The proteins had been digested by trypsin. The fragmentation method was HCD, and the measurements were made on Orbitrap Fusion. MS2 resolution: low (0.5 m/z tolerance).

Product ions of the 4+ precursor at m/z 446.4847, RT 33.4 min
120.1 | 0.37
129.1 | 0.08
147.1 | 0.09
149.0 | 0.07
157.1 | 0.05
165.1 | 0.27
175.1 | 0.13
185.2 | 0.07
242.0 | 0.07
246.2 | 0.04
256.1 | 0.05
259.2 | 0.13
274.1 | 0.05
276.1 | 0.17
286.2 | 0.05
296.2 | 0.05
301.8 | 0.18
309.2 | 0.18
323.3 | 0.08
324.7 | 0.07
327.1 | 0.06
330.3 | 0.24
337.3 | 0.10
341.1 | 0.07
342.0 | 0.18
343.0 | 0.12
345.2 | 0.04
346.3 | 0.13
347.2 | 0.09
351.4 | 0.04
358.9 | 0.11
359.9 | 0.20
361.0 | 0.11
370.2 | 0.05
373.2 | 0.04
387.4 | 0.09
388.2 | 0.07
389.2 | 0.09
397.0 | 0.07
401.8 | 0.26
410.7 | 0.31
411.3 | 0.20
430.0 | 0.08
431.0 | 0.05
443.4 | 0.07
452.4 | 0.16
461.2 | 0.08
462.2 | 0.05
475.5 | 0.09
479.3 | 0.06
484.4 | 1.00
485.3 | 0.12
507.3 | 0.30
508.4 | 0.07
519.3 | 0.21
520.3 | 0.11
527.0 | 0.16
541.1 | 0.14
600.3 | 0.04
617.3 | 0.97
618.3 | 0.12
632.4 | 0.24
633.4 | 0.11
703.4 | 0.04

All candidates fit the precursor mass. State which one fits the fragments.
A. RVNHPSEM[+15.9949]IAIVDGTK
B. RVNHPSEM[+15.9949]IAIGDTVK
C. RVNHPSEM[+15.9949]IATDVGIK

B, which is RVNHPSEM[+15.9949]IAIGDTVK.

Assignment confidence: 99%
Fragment ions: b(8) 2+ at 484.4 | b(7) 2+ at 410.7 | b(4) at 507.3 | y(6) at 632.4 | y(5) at 519.3 | b(9) 2+ at 541.1 | b(6) 2+ at 346.3 | y(6) 13C at 633.4 | b(8)-H2O 2+ at 475.5 | y(1) at 147.1 | b(4) 13C at 508.4 | b(3) at 370.2 | b(2) at 256.1 | y(7) at 703.4 | y(2) at 246.2